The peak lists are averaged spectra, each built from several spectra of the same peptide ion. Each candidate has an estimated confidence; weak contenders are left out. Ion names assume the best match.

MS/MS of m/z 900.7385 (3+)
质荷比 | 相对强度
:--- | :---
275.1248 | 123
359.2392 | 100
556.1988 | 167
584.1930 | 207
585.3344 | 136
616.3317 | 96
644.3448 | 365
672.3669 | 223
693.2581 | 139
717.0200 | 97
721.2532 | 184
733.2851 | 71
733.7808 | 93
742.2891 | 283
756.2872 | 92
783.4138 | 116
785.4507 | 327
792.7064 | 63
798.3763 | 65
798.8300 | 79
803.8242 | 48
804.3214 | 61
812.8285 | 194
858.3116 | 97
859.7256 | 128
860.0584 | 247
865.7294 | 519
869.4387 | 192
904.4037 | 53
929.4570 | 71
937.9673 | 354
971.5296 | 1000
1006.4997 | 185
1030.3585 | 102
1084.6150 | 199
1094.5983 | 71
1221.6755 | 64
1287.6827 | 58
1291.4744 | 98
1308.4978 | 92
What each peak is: 359.24 -> y3 +IAR, 585.33 -> y5 +PE, 672.37 -> y6 +S, 785.45 -> y7 +L, 971.53 -> y8 +W, 1084.62 -> y9 +L, 1221.68 -> y10 +H, 584.19 -> b5, 721.25 -> b6 +H, 858.31 -> b7 +H, 1030.36 -> b9 +GD, 1291.47 -> b11 +FN, 556.20 -> a5, 693.26 -> a6
Assignment: SDEDHHHGDFNM[Carbamidomethyl]HLWLSPEIAR
Confidence in the match: fairly high, 95%
PTMs: carbamidomethylation on M12
Formula: C117H166N36O37S
Calculated mass: 2699.1935 Da
Bond coverage: 12 of 21
Order not fixed by the main ion series: S1-H5, G8-D9, F10-N11, P18-E19, I20-R22

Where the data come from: The analysed material came from Escherichia coli. Fragmentation: HCD.